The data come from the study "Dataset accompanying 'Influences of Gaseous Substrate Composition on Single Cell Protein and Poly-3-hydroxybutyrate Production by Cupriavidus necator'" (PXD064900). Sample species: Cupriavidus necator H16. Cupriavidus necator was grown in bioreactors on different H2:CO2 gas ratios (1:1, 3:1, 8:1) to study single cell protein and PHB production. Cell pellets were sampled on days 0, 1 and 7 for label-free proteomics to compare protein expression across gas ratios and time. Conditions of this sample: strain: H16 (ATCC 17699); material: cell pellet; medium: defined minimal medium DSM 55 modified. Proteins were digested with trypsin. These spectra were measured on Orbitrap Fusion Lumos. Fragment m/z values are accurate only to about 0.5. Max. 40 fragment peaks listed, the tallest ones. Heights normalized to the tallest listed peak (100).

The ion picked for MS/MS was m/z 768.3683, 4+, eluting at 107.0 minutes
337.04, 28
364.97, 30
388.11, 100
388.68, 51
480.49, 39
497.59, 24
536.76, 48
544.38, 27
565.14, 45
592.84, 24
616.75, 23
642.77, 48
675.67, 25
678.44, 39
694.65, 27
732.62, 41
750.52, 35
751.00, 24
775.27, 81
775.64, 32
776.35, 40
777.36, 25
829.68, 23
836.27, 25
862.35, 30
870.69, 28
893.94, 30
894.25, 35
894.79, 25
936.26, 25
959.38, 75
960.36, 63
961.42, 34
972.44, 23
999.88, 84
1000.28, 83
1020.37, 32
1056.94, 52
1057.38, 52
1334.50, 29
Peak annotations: y6^2 388.11, y4 565.14, y11^2 642.77, y5 678.44, y13^2 751.00, y6 775.27, b14^2 or b22^3 836.27, y7 862.35, b15^2 894.25, y8 959.38, b17^2 999.88, b18^2 1056.94
Possible peptides:
* NEVERIEGYHTNQTDPDLPSPLFNER: 90%
Monoisotopic mass: 3069.4428 Da
Error: +0.4 ppm
Intensity explained: 40%
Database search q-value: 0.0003
Stretches of unproven order: N1-Q13, T14-D15, P16-D17, F23-R26